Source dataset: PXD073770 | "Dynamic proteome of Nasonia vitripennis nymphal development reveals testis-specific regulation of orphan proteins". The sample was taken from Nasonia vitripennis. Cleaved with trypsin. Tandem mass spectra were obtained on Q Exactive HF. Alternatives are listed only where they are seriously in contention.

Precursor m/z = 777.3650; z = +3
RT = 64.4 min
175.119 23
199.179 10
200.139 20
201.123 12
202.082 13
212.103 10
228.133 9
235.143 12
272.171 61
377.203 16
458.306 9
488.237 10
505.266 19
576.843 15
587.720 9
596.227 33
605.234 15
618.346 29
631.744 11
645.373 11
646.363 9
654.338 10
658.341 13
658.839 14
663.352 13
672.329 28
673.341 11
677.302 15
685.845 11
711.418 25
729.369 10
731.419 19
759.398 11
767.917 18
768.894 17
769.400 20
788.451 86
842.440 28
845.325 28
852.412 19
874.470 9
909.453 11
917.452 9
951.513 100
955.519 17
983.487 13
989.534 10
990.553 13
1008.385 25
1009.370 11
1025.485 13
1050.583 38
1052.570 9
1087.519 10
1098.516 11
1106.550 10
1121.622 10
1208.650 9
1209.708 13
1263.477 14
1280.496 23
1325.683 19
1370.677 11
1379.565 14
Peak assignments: 377.20 (y3) | 505.27 (y4) | 618.35 (y5) | 788.45 (y7) | 951.51 (y8) | 1050.58 (y9) | 1121.62 (y10) | 1208.65 (y11) | 845.33 (b7) | 1008.39 (b8) | 605.23 (b10^2) | 1280.50 (b11) | 1379.57 (b12) | 488.24 (y4-17) | 596.23 (b10-18^2) | 1263.48 (b11-17) | 631.74 (b11-18^2) | 202.08 (int. NS)
Leading candidate: KQDEDDNYNSAVYGLLQTEK
Probability: 0.99
PTMs: none | Share of listed intensity explained: 42% | Cleavages seen: 10 of 19 | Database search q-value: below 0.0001 | Neutral mass: 2329.073 Da
Further peaks fit a co-eluting peptide: QTPSWLGLPNNAEK (2+), giving 672.33 (y6) | 842.44 (y8) | 955.52 (y9) | 1325.68 (y12)